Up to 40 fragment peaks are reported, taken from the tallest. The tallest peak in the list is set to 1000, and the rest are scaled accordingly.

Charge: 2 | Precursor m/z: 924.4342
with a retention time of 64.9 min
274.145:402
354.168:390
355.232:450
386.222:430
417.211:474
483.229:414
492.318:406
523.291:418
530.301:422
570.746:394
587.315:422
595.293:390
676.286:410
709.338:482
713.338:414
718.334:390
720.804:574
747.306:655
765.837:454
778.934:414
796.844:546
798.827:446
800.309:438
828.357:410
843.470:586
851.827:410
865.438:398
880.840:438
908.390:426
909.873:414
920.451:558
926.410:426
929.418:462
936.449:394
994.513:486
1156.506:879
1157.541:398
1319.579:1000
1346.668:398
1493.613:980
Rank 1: AAIVC(+71.04)YDLTDSSSFER
Estimated confidence: fairly confident
Modified residues: propionamide on C5
Bond coverage: 5 of 15
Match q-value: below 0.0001
Species: Homo sapiens
Observed mass: 1846.854 Da
Residues the ladder does not order: A1-I3, D7-L8, T9-R16
Assigned peaks:
- 355.232: b(4)
- 747.306: y(12)++
- 796.844: y(13)++
- 920.451: b(8)
- 1156.506: y(10)
- 1319.579: y(11)
- 1493.613: y(12)

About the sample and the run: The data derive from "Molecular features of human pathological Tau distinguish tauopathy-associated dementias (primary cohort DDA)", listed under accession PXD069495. The biological source of the sample is Homo sapiens. Experimental condition: material: cerebral cortex; clinical group: Alzheimer disease; extract: sarkosyl-insoluble fraction. Enzyme used for proteolysis: trypsin. Instrument of acquisition: timsTOF Pro.